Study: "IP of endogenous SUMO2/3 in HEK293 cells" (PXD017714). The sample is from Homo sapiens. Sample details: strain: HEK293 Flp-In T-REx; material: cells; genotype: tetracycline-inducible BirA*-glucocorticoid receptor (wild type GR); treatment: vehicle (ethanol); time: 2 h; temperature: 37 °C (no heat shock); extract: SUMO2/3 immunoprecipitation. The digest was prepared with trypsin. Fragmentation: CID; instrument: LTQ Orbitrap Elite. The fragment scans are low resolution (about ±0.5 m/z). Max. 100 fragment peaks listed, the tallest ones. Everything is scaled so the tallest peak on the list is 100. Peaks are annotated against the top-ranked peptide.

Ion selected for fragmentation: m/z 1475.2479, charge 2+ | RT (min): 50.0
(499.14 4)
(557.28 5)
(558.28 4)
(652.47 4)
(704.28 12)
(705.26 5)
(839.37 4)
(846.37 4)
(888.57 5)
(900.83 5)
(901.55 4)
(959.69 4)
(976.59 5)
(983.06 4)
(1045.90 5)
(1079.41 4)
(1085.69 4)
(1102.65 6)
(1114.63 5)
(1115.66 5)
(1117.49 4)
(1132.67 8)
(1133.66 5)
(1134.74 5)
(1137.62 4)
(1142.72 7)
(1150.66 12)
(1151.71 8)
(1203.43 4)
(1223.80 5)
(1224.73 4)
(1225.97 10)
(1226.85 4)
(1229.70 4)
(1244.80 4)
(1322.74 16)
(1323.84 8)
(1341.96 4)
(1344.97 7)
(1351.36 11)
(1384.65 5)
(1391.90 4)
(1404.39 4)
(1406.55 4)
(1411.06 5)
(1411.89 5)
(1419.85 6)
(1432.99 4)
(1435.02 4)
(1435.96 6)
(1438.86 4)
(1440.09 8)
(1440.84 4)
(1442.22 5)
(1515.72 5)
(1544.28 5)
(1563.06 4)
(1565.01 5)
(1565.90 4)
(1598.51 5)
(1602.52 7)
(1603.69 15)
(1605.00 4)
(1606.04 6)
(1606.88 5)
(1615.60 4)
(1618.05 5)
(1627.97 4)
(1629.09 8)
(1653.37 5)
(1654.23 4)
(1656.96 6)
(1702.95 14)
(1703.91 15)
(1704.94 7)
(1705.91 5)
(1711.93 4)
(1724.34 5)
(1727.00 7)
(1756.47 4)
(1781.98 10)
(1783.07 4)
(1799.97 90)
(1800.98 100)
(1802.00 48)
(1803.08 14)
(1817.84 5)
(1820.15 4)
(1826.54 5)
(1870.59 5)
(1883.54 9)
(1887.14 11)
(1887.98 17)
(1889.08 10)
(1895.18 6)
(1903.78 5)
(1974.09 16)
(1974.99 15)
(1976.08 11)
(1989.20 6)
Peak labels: 557.28 -> y5 | 704.28 -> y6 | 888.57 -> y8 | 1223.80 -> y11 | 1322.74 -> y12 | 1702.95 -> y16 | 1799.97 -> y17 | 1887.14 -> y18 | 1974.09 -> y19 | 976.59 -> b10 | 1150.66 -> b12 | 1627.97 -> b17 | 1727.00 -> b18 | 1419.85 -> y13-H2O | 1781.98 -> y17-H2O | 846.37 -> b9-NH3 | 959.69 -> b10-NH3 | 1132.67 -> b12-H2O | 1229.70 -> b13-H2O | 705.26 -> y6 isotope | 1151.71 -> b12 isotope | 1224.73 -> y11 isotope | 1323.84 -> y12 isotope | 1703.91 -> y16 isotope | 1783.07 -> y17-H2O isotope | 1800.98 -> y17 isotope | 1974.99 -> y19 isotope
Potential peptides: {"PNTGEPAPVLSSPPPADVSTFLAFPSPEK": "90%"}
Modifications: none; Molecular formula: C135H205N31O43; Calculated monoisotopic mass: 2948.4808 Da; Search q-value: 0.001; Cleavage: one end was not made by the enzyme